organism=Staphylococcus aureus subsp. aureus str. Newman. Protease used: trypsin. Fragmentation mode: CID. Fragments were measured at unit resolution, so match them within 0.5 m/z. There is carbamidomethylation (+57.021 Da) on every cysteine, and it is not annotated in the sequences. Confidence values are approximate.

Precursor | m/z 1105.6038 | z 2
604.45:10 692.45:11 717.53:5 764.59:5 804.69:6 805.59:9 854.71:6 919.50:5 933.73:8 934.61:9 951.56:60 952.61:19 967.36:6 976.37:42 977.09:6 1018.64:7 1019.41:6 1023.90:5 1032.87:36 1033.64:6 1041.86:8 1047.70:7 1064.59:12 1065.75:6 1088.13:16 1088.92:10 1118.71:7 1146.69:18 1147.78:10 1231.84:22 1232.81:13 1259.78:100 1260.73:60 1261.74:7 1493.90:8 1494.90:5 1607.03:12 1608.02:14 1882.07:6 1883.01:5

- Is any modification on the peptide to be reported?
  No modifications to list.

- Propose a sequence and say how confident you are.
  RGDYLGGTVQVIPHITNEIK (99%)

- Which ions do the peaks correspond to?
  y5 at 604.45, y6 at 717.53, b9 at 919.50, y8-NH3 at 934.61, y8 at 951.56, y8 isotope at 952.61, b18++ at 976.37, y19-H2O++ at 1018.64, b19++ at 1032.87, y9 at 1064.59, y9 isotope at 1065.75, a11 at 1118.71, b11 at 1146.69, b11 isotope at 1147.78, a12 at 1231.84, b12 at 1259.78, b12 isotope at 1260.73, b14 at 1493.90, b14 isotope at 1494.90, b15 at 1607.03, b15 isotope at 1608.02, y17 at 1882.07, y17 isotope at 1883.01

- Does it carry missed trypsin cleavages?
  The count is 1, after R1.

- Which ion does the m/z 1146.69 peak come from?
  The peak at m/z 1146.69 is assigned to b11, which represents the first 11 residues (RGDYLGGTVQV), charge 1+.

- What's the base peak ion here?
  m/z 1259.78, ion b12, the first 12 residues (RGDYLGGTVQVI), charge 1+.